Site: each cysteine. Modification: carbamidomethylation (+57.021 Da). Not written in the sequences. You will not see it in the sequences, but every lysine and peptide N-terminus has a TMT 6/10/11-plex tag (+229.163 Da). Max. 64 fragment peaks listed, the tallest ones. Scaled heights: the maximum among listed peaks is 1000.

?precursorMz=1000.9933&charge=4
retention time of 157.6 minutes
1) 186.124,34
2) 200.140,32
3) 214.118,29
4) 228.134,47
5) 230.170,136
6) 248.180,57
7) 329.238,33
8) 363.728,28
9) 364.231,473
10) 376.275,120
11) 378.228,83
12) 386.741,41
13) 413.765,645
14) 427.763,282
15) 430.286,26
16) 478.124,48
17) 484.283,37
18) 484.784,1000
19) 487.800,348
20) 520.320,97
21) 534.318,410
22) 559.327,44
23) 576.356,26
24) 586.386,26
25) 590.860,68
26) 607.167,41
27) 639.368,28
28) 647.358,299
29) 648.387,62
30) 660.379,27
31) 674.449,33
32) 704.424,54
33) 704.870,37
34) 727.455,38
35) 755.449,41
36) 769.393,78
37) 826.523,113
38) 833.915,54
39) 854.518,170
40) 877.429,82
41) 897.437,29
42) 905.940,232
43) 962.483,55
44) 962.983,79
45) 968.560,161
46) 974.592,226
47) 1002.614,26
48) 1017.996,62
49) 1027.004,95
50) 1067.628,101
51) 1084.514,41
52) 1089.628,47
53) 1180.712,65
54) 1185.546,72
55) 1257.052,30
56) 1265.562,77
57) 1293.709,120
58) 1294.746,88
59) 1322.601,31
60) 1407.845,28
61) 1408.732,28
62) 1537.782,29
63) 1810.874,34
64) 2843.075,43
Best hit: VTEM[+15.9949]LVNVLNICSDDELGSEEDGFDGATAAARK
Certainty: 99%
PTMs: oxidation on M4; Formula: C162[13C]8H276N42[15N]2O62S2; Precursor mass error: -0.2 ppm; Cleavages seen: 18 of 32; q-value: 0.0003; From protein: Protein phosphatase 3 catalytic subunit alpha (PPP3CA, Q08209); Location: 361-393; Measured neutral mass: 3999.944 Da; Order not shown by the fragments: M4-I11, S13-D14, G23-F24, G26-A29, A30-R32
Matched peaks: 214.12 = int(AAA); 230.17 = cleaved tag; 329.24 = b1; 376.28 = y1; 430.29 = b2; 478.12 = int(CSDD); 487.80 = y8++; 559.33 = b3; 586.39 = y3-NH3; 647.36 = y11++; 674.45 = y4; 704.87 = y12++; 755.45 = b5-CH4SO; 769.39 = y13++; 833.92 = y14++; 854.52 = b6-CH4SO; 877.43 = y15++; 905.94 = y16++; 962.48 = y17++; 962.98 = y17++ isotope; 968.56 = b7-CH4SO; 974.59 = y8; 1018.00 = y18-H2O++; 1027.00 = y18++; 1067.63 = b8-CH4SO; 1084.51 = y19++; 1089.63 = y9; 1180.71 = b9-CH4SO; 1185.55 = y21++; 1257.05 = y22-NH3++; 1265.56 = y22++; 1293.71 = y11; 1294.75 = b10-CH4SO; 1407.85 = b11-CH4SO; 1408.73 = y12; 1537.78 = y13; 1810.87 = y16

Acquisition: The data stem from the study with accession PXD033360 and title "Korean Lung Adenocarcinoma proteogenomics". Derived from Homo sapiens. Proteins were subjected to digestion with trypsin. Instrument: Q Exactive; fragmentation: HCD.